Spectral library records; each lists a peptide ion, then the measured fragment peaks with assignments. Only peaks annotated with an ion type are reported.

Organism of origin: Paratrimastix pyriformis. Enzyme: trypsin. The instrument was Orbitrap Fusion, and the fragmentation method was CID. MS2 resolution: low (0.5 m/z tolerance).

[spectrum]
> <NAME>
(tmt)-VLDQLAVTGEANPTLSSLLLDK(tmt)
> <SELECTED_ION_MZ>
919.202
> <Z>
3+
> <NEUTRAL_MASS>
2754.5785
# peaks
(376.26 48) y1
(491.29 79) y2
(492.31 18) y2 iso1
(535.55 19) b8++
(604.35 73) y3
(605.24 18) y3 iso1
(628.41 22) b10++
(658.35 24) y10++
(664.15 28) b11++
(715.43 13) y11++
(717.39 81) y4
(718.45 28) y4 iso1
(721.03 16) b12++
(798.50 18) b5
(811.14 41) b14-H2O++
(830.61 16) y5
(867.42 72) b15-H2O++
(869.57 33) b6
(876.94 19) b15++
(968.61 69) b7
(969.60 40) b7 iso1
(1004.61 50) y7
(1005.72 35) y7 iso1
(1069.78 19) b8
(1070.59 15) b8 iso1
(1077.03 100) b19++
(1133.62 95) b20++
(1315.91 33) y10
(1316.91 33) y10 iso1
Probability: 0.99

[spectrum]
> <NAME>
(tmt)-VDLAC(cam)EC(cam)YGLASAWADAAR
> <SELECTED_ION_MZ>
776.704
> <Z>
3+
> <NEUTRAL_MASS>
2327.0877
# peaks
(317.27 7) y3
(432.25 26) y4
(503.22 20) y5
(504.22 7) y5 iso1
(628.37 8) b4
(649.45 71) b9++
(689.27 52) y6
(690.23 27) y6 iso1
(706.14 85) b10++ or y13++
(741.63 100) b11++
(760.29 26) y7
(761.44 12) y7 iso1
(820.61 12) b13++
(847.40 40) y8
(848.42 20) y8 iso1
(913.64 27) b14++
(917.44 7) b6
(918.43 24) y9
(919.62 17) y9 iso1
(949.36 55) b15++
(1042.30 12) b17++
(1077.49 15) b7
(1088.61 8) y11
(1089.72 7) y11 iso1
Probability: 0.99

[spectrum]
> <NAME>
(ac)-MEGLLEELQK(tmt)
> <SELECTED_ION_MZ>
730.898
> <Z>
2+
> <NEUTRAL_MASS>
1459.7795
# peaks
(360.13 28) b3
(376.31 96) y1
(377.16 10) y1 iso1
(473.28 50) b4
(487.38 15) y2-NH3
(504.32 97) y2
(505.15 9) y2 iso1
(586.30 52) b5
(599.30 6) y3-H2O
(600.27 8) y3-NH3
(617.32 42) y3
(635.48 9) y9-H2O++
(644.50 23) y9++
(715.32 32) b6
(722.06 100) precursor-H2O++
(746.38 32) y4
(844.46 63) b7
(857.59 8) y5-H2O
(858.49 11) y5-NH3
(875.47 42) y5
(957.43 98) b8
(988.60 25) y6
(1085.61 10) b9
Probability: 0.99